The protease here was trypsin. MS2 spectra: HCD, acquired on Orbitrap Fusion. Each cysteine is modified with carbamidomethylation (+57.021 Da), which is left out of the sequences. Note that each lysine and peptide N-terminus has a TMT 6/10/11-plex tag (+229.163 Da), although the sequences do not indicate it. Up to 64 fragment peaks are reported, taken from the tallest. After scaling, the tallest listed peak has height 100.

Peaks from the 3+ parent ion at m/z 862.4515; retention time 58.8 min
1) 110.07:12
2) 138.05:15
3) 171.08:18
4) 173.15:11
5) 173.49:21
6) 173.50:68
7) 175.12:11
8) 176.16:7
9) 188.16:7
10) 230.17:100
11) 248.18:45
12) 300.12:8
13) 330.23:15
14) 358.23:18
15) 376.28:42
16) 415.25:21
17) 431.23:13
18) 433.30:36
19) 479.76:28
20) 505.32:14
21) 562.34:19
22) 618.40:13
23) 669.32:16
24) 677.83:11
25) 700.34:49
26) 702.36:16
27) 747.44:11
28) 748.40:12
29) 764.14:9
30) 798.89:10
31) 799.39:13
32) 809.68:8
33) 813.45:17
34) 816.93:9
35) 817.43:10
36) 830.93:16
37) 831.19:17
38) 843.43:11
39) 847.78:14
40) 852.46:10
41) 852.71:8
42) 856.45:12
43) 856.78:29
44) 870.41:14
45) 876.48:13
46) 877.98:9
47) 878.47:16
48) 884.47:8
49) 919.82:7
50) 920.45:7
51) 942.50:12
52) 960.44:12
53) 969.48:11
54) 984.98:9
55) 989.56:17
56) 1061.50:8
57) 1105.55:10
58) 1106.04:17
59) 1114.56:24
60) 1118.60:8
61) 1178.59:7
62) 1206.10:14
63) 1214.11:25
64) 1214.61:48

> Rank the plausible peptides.
QSQEEETHRLEIEEIEK
Estimated confidence: firm, 99%

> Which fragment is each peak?
110.07 is imm(H); 230.17 is whole tag; 330.23 is a1; 358.23 is b1; 376.28 is y1; 505.32 is y2; 618.40 is y3; 669.32 is b9-NH3²⁺; 677.83 is b9²⁺; 702.36 is b4; 747.44 is y4; 798.89 is b11²⁺; 799.39 is b11²⁺ isotope; 813.45 is y11²⁺; 856.45 is precursor-H2O³⁺; 856.78 is precursor-NH3³⁺; 876.48 is y5; 877.98 is y12²⁺; 942.50 is y13²⁺; 960.44 is b6; 989.56 is y6; 1061.50 is b7; 1105.55 is b16²⁺; 1106.04 is y16-NH3²⁺; 1114.56 is y16²⁺; 1118.60 is y7

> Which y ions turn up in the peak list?
y1, y2, y3, y4, y5, y6, y7, y11, y12, y13 and y16.

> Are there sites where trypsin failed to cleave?
missed=1; after R9.

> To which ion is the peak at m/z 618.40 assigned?
m/z 618.40, ion y3, the last 3 residues (IEK), charge 1+.